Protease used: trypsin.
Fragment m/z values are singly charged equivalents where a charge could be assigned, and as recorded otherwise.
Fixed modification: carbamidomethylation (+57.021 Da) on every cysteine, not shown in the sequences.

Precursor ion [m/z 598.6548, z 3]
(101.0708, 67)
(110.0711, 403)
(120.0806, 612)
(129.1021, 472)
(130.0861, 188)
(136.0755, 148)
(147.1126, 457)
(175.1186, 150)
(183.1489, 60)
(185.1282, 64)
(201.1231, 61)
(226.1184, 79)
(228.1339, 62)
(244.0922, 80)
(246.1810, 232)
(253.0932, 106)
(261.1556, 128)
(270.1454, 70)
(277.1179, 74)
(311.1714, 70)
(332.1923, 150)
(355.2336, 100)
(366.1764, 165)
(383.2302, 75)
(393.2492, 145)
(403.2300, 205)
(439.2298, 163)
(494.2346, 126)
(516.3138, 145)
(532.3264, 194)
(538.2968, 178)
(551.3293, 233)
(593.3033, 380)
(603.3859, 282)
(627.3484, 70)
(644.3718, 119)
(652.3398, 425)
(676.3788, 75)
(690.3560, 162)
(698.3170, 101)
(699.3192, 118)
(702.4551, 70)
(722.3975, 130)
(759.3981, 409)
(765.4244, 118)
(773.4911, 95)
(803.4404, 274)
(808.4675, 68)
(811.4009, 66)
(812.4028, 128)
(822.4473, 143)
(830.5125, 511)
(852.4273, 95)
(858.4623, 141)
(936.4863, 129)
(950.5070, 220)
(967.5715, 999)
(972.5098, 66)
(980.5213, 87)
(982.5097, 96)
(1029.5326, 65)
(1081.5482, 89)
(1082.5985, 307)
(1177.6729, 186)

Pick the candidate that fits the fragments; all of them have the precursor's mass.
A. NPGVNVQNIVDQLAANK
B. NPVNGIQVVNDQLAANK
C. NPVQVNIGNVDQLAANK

Option C, NPVQVNIGNVDQLAANK. In terms of matched b and y ions, the counts are 9 for A, 10 for B and 17 for C.

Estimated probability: 0.99
Matched peaks: 101.07 = imm Q; 129.10 = y(1)-H2O; 130.09 = y(1)-NH3; 147.11 = y(1); 261.16 = y(2); 311.17 = b(3); 332.19 = y(3); 403.23 = y(4); 439.23 = b(4); 516.31 = y(5); 538.30 = b(5); 627.35 = y(6)-NH3; 644.37 = y(6); 652.34 = b(6); 759.40 = y(7); 765.42 = b(7); 822.45 = b(8); 858.46 = y(8); 936.49 = b(9); 972.51 = y(9); 1029.53 = y(10)